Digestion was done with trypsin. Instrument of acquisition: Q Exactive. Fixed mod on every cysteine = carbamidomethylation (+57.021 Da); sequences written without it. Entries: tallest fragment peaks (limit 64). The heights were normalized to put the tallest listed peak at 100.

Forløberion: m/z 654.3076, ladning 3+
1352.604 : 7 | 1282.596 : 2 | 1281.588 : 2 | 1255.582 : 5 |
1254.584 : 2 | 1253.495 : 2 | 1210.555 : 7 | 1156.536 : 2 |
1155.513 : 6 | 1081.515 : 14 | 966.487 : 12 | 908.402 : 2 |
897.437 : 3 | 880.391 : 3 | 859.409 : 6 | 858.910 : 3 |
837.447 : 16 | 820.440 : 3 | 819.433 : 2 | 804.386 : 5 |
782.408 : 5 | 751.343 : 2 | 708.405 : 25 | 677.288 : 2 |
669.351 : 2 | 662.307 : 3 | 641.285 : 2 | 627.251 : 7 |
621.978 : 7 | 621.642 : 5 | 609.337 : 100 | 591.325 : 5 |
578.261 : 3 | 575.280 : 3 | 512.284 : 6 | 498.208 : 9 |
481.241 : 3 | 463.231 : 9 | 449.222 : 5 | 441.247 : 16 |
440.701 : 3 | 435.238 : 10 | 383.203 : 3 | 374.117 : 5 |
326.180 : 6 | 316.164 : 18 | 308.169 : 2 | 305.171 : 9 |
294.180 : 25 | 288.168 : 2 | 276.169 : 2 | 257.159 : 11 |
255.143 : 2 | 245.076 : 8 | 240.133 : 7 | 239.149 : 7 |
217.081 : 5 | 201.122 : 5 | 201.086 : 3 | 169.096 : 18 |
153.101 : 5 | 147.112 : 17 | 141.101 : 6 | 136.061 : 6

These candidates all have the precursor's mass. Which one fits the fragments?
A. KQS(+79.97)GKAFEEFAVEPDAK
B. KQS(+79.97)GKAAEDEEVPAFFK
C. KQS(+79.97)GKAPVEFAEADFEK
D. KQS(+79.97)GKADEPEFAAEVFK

B, KQS(+79.97)GKAAEDEEVPAFFK. Matched b and y ions by option: 3 for A, 19 for B, 4 for C and 4 for D.

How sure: almost certain, 99%
Identified fragments:
ion	m/z
int PA-CO	141.101
y1+	147.112
int PA	169.096
int AE	201.086
int ED-CO	217.081
b2-H2O+	239.149
b2-NH3+	240.133
int ED	245.076
b2+	257.159
y2-H2O+	276.169
y2+	294.180
y5++	305.171
int PAF	316.164
b3-H3PO4+	326.180
int EDE	374.117
b4-H3PO4+	383.203
b8++	440.701
y3+	441.247
b9-H3PO4++	449.222
int PAFF	463.231
b9++	498.208
y4+	512.284
b11-H3PO4++	578.261
y5+	609.337
p-H3PO4+++	621.642
p-H3PO4+++ M+1	621.978
b11++	627.251
y6+	708.405
b7+	751.343
b8-H3PO4+	782.408
y7-H2O+	819.433
y7+	837.447
b16-H3PO4++	858.910
b8+	880.391
b9-H3PO4+	897.437
y8+	966.487
y9+	1081.515
b11-H3PO4+	1155.513
y10+	1210.555
b11+	1253.495
b12-H3PO4+	1254.584
y11+	1281.588
y11+ M+1	1282.596